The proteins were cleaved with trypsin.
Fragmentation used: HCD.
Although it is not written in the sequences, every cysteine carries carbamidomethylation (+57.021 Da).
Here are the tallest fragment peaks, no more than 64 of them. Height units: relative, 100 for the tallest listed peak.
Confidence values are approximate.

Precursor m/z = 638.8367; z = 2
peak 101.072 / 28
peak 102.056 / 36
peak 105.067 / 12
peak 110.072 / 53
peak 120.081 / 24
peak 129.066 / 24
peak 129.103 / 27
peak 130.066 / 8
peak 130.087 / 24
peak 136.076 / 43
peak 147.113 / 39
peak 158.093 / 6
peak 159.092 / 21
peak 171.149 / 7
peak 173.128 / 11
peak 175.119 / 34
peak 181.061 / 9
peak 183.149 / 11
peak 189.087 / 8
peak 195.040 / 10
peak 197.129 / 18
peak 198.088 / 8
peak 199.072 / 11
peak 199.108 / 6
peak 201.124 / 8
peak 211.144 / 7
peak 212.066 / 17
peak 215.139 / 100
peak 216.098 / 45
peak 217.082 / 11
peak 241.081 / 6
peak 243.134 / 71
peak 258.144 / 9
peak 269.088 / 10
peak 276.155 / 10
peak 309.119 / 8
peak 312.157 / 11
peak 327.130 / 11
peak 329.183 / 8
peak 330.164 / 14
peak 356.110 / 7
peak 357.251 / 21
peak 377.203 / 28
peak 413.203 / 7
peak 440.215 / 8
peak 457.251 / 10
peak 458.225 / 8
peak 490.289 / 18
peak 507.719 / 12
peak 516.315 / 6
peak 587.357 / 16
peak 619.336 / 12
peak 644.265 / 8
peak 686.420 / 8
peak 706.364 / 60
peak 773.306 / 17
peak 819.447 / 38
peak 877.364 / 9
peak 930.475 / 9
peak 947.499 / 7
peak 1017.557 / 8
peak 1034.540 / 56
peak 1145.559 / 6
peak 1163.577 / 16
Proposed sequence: IESQISELTEK 0.99
Modified residues: none; Elemental formula: C54H93N13O22; Calculated monoisotopic mass: 1275.6558 Da; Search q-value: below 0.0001; Order taken from the database: none
Assignments: 101.07 -> imm. Q; 102.06 -> imm. E; 129.10 -> y1-H2O; 130.09 -> y1-NH3; 147.11 -> y1; 173.13 -> internal IS-CO; 189.09 -> internal ES-CO; 198.09 -> internal SQ-H2O; 199.07 -> internal ES-H2O; 201.12 -> internal IS; 215.14 -> a2; 216.10 -> internal SQ; 217.08 -> internal ES; 243.13 -> b2; 258.14 -> y2-H2O; 276.16 -> y2; 312.16 -> b3-H2O; 329.18 -> internal SQI; 330.16 -> b3; 377.20 -> y3; 440.22 -> b4-H2O; 458.23 -> b4; 490.29 -> y4; 619.34 -> y5; 706.36 -> y6; 819.45 -> y7; 930.48 -> y8-NH3; 947.50 -> y8; 1034.54 -> y9; 1145.56 -> y10-H2O; 1163.58 -> y10